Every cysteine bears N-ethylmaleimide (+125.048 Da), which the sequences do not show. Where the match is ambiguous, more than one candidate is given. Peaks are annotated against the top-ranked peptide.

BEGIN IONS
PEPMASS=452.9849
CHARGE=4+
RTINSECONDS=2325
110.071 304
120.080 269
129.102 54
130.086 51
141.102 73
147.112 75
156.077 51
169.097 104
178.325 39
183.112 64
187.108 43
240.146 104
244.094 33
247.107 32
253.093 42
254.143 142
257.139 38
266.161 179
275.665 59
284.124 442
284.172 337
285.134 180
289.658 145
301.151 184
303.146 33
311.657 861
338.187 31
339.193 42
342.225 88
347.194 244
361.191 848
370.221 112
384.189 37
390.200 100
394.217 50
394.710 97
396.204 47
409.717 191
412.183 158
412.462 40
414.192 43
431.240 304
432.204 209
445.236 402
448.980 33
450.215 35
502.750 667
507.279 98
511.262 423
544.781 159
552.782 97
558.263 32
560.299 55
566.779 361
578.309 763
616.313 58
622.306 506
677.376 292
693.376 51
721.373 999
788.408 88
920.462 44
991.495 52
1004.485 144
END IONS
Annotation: 110.071 (immonium H); 120.080 (immonium F); 129.102 (y1-H2O); 130.086 (y1-NH3); 141.102 (int. PA-CO); 147.112 (y1); 169.097 (int. PA); 244.094 (int. DQ); 253.093 (int. HD); 254.143 (b4 2+); 257.139 (int. FH-CO); 266.161 (y2-H2O); 284.124 (int. PAD); 284.172 (y2); 285.134 (int. FH); 289.658 (y4 2+); 303.146 (b5-NH3 2+); 311.657 (b5 2+); 339.193 (y5 2+); 342.225 (a3); 361.191 (b6 2+); 370.221 (b3); 394.710 (y6-NH3 2+); 409.717 (b7 2+); 412.183 (int. PADQ); 431.240 (y3); 432.204 (int. FFH); 445.236 (b8 2+); 502.750 (b9 2+); 507.279 (b4); 544.781 (y9 2+); 558.263 (b10-NH3 2+); 560.299 (y4-H2O); 566.779 (b10 2+); 578.309 (y4); 616.313 (b11 2+); 622.306 (b5); 677.376 (y5); 693.376 (a6); 721.373 (b6); 788.408 (y6-NH3); 920.462 (y7); 991.495 (y8); 1004.485 (b9)
Candidates:
1. RNVHDVPADQVFFHK	almost certain, 99%
PTMs: none
Chemical formula: C82H121N25O22
Precursor mass error: -0.7 ppm
Bonds covered: 12 of 14
Measured neutral mass: 1807.910 Da
Order not fixed by the main ion series: R1-V3

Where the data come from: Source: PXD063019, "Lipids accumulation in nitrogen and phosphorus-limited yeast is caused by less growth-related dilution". The study's record names Yarrowia lipolytica and Rhodotorula toruloides. The study tests whether lipid accumulation in nitrogen- or phosphorus-limited oleaginous yeasts comes from higher lipid biosynthetic flux or from less dilution by growth, using 13C-glucose tracing and quantitative proteomics in Rhodotorula toruloides and Yarrowia lipolytica. These runs are label-free, absolute-quantification proteomics of R. toruloides lysate spiked with the UPS2 standard and fractionated by reverse-phase HPLC. Experimental condition: strain: IFO0880; material: cells; method: label-free data-dependent acquisition, Orbitrap Fusion Lumos. Proteins were proteolysed with trypsin. The experiment used HCD for fragmentation.